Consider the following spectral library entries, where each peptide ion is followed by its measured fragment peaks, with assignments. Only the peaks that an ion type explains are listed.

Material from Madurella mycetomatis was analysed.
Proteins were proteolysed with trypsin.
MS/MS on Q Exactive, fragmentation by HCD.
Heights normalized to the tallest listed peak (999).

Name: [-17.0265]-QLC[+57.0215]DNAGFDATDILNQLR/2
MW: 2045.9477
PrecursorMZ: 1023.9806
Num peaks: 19
175.119 348 y1
225.123 177 b2
276.065 233 C[+57.0215]D internal
356.196 150 LNQ internal
385.154 477 b3
390.106 257 C[+57.0215]DN internal
416.257 207 y3
530.307 347 y4
643.393 393 y5
685.262 999 b6
725.253 230 b7-17
756.475 555 y6
871.495 316 y7
972.539 451 y8
1043.587 384 y9
1158.597 470 y10
1305.680 379 y11
1362.717 746 y12
1433.739 274 y13
ID confidence: 0.99